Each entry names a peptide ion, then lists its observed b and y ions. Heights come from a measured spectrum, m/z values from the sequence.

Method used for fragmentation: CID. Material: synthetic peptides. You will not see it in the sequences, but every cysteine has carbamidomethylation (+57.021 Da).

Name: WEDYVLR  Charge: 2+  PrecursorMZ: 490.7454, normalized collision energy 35
175.119 (5) y1
288.203 (18) y2
316.129 (37) b2
387.271 (10) y3
431.156 (6) b3
550.335 (13) y4
594.219 (2) b4
665.362 (100) y5
693.288 (3) b5
794.404 (13) y6
806.372 (2) b6

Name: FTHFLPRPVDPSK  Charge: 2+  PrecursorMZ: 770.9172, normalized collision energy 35
234.145 (3) y2
331.198 (45) y3
386.182 (6) b3
399.727 (1) y7^2+
446.225 (2) y4
448.253 (1) y8^2+
450.248 (1) b7^2+
498.774 (2) b8^2+
533.251 (15) b4
545.293 (2) y5
578.330 (2) y10^2+
605.822 (6) b10^2+
642.346 (12) y6
646.335 (42) b5
654.348 (3) b11^2+
697.864 (11) b12^2+
743.388 (17) b6
798.447 (2) y7
895.500 (49) y8
899.489 (6) b7
1008.584 (16) y9
1095.610 (5) b9
1155.652 (10) y10
1210.637 (100) b10

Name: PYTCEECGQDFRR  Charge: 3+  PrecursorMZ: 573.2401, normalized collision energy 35
239.648 (4) y3^2+
261.123 (6) b2
362.171 (2) b3
469.717 (5) y7^2+
478.288 (3) y3
522.202 (2) b4
534.238 (6) y8^2+
598.759 (5) y9^2+
678.775 (15) y10^2+
721.374 (2) y5
729.298 (100) y11^2+
772.301 (2) b12^2+
810.830 (34) y12^2+

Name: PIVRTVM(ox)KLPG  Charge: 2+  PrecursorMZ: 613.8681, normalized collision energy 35
173.092 (2) y2
211.144 (2) b2
286.176 (4) y3
333.719 (2) b6^2+
381.215 (1) y7^2+
407.236 (1) b7^2+
414.271 (1) y4
471.284 (14) b8^2+
527.826 (100) b9^2+
576.352 (9) b10^2+
813.465 (2) b7
941.560 (8) b8
1054.644 (38) b9

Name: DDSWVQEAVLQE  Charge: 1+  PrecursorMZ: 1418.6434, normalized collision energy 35
559.309 (1) y5
603.241 (2) b5
688.351 (3) y6
731.299 (2) b6
816.410 (11) y7
860.342 (8) b7
915.478 (14) y8
931.379 (25) b8
1030.448 (100) b9
1101.557 (1) y9
1143.532 (94) b10
1271.590 (44) b11

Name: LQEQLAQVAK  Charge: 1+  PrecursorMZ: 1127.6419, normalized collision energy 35
371.193 (7) b3
445.277 (20) y4
499.251 (13) b4
516.314 (32) y5
612.335 (22) b5
629.398 (24) y6
683.372 (33) b6
757.457 (25) y7
811.431 (42) b7
886.499 (39) y8
910.499 (100) b8
981.536 (51) b9
1014.558 (4) y9

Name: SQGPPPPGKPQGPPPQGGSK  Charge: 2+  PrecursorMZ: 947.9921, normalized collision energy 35
348.188 (7) y4
370.172 (2) b4
467.225 (3) b5
476.246 (1) y5
564.278 (2) b6
573.299 (7) y6
666.357 (3) y14^2+
670.352 (17) y7
714.883 (32) y15^2+
718.352 (3) b8
763.410 (41) y16^2+
767.405 (31) y8
774.402 (2) b16^2+
802.913 (7) b17^2+
811.936 (79) y17^2+
824.426 (34) y9
831.423 (10) b18^2+
840.447 (100) y18^2+
846.447 (21) b9
874.939 (3) b19^2+
904.476 (5) y19^2+
1049.537 (95) y11
1071.558 (16) b11
1128.580 (15) b12
1177.632 (8) y12
1225.632 (5) b13
1234.654 (9) y13
1322.685 (1) b14
1331.707 (25) y14
1428.759 (41) y15
1525.812 (35) y16
1547.797 (6) b16
1604.818 (2) b17
1622.865 (2) y17
1679.886 (2) y18

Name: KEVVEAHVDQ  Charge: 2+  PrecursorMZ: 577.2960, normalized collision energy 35
258.145 (8) b2
262.103 (26) y2
357.213 (10) b3
361.172 (9) y3
397.214 (15) b7^2+
399.193 (2) y7^2+
446.748 (15) b8^2+
448.727 (3) y8^2+
456.282 (16) b4
498.231 (25) y4
504.261 (81) b9^2+
513.249 (17) y9^2+
569.268 (100) y5
585.324 (12) b5
656.361 (20) b6
698.310 (28) y6
793.420 (41) b7
797.379 (29) y7
892.489 (57) b8
896.447 (37) y8
1007.516 (38) b9
1025.490 (45) y9

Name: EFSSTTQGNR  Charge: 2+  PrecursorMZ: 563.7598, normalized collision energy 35
175.119 (4) y1
277.118 (10) b2
289.162 (6) y2
346.183 (98) y3
364.150 (10) b3
382.188 (8) y7^2+
425.704 (56) y8^2+
451.182 (4) b4
474.242 (50) y4
499.239 (10) y9^2+
552.230 (8) b5
575.290 (100) y5
653.278 (4) b6
676.337 (42) y6
763.369 (44) y7
781.336 (4) b7
838.358 (2) b8
850.401 (56) y8
952.401 (4) b9

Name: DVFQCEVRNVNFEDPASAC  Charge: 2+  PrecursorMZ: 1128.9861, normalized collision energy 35
337.118 (3) y3
505.208 (54) y5
620.234 (34) y6
650.260 (1) b5
749.277 (17) y7
754.851 (3) b12^2+
779.303 (3) b6
819.372 (2) b13^2+
876.886 (4) b14^2+
878.371 (12) b7
884.375 (1) y15^2+
896.345 (30) y8
925.412 (4) b15^2+
948.404 (7) y16^2+
960.931 (24) b16^2+
1004.447 (26) b17^2+
1010.388 (54) y9
1021.938 (31) y17^2+
1034.472 (24) b8
1039.965 (52) b18^2+
1071.473 (7) y18^2+
1109.457 (5) y10
1148.515 (10) b9
1223.500 (10) y11
1247.584 (100) b10
1361.627 (57) b11
1379.601 (24) y12
1478.669 (5) y13
1508.695 (59) b12
1607.712 (3) y14
1637.738 (66) b13
1752.765 (76) b14
1767.743 (3) y15
1920.854 (17) b16

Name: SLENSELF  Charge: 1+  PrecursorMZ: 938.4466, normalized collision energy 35
330.166 (3) b3
444.209 (17) b4
495.245 (7) y4
531.241 (9) b5
609.288 (9) y5
660.284 (42) b6
738.330 (68) y6
773.368 (100) b7